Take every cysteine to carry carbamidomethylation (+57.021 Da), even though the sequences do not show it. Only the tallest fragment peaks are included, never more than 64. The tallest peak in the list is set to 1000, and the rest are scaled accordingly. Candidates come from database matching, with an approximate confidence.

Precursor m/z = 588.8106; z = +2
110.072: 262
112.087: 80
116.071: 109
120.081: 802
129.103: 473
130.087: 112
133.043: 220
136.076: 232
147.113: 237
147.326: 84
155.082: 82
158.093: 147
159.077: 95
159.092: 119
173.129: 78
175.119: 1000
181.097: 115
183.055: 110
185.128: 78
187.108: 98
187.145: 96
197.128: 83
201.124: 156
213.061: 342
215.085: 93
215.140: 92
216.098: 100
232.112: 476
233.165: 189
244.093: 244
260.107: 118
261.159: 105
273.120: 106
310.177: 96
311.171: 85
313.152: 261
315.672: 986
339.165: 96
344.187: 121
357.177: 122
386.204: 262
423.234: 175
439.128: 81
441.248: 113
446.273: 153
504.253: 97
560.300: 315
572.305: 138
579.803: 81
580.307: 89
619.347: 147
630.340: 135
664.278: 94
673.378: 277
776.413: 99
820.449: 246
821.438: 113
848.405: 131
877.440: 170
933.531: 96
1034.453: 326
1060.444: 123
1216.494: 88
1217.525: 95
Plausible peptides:
1) ENLFLHTFR, 0.99
Mods: none | Elemental formula: C55H81N15O14 | Precursor error: -1.8 ppm | Intensity explained: 34% | Backbone bonds with an ion: 6 of 8 | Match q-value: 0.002 | Order taken from the database: E1-N2, T7-F8
Identified fragments: 110.07: immonium H | 112.09: immonium R-NH3 | 120.08: immonium F | 158.09: y1-NH3 | 175.12: y1 | 216.10: a2 | 244.09: b2 | 339.17: b3-H2O | 357.18: b3 | 423.23: y3 | 560.30: y4 | 579.80: p-H2O++ | 580.31: p-H2O++ 13C | 673.38: y5 | 820.45: y6 | 933.53: y7

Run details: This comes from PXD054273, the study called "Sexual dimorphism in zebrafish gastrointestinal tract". Sample species: Danio rerio. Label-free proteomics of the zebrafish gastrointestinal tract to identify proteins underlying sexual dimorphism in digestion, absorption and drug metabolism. Sample details: material: gastrointestinal tract. Protease: trypsin. Instrument: Q Exactive HF (fragmentation by HCD).